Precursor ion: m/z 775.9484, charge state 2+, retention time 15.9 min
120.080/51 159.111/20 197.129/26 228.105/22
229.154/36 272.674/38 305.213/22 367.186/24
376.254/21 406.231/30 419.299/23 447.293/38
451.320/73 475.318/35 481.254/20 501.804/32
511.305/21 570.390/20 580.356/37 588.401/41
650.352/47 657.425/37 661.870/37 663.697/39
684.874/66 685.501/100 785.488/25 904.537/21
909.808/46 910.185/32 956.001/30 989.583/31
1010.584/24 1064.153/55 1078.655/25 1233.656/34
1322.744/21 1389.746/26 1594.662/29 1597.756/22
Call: (tmtpro)-AAPLAGFGYGLPI
How sure: very high, 99%
Modified residues: a TMTpro tag on the N-terminus; Calculated mass: 1549.8829 Da; Bond coverage: 6 of 12; Source protein: [Pyruvate dehydrogenase (acetyl-transferring)] kinase isozyme 3, mitochondrial (PDK3, Q15120); Protein positions: 318-330; Species: Homo sapiens; Order taken from the database: P3-L4, A5-G6, F7-G8, Y9-L11, P12-I13
Interpreted peaks: 120.080 is imm(F), 229.154 is y2, 376.254 is b1, 419.299 is a2, 447.293 is b2, 657.425 is b4, 785.488 is b6, 989.583 is b8, 1322.744 is b11

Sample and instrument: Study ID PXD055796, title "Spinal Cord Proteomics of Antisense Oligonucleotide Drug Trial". The sample derives from Homo sapiens. Sample details: run type: fraction series; material: spinal cord tissue; extract: high-pH reversed-phase peptide fraction; fraction: 25. Digestion enzyme: trypsin. Acquisition: HCD on Orbitrap Astral.